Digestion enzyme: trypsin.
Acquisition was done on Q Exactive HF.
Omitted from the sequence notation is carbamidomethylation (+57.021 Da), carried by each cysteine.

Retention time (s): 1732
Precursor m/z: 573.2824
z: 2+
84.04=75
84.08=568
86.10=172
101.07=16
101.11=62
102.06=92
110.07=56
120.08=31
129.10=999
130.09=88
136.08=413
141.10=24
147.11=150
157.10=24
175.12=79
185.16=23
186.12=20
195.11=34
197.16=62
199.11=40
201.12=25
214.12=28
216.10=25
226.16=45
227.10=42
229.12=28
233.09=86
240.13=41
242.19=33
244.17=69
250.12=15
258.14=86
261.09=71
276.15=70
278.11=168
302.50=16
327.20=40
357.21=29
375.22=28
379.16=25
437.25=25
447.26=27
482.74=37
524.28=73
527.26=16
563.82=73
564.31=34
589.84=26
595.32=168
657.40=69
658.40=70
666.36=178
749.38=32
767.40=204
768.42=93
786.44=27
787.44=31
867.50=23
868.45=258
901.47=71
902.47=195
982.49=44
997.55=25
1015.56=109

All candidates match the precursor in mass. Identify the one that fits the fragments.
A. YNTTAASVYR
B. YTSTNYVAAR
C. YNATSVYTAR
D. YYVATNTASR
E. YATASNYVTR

Answer A: YNTTAASVYR.

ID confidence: firm
Fragment assignments: 136.08 is immonium Y | 175.12 is y1 | 240.13 is ASV-H2O internal | 250.12 is a2 | 258.14 is ASV internal | 261.09 is b2-NH3 | 278.11 is b2 | 379.16 is b3 | 437.25 is y3 | 482.74 is y9-H2O++ | 524.28 is y4 | 595.32 is y5 | 666.36 is y6 | 767.40 is y7 | 868.45 is y8 | 982.49 is y9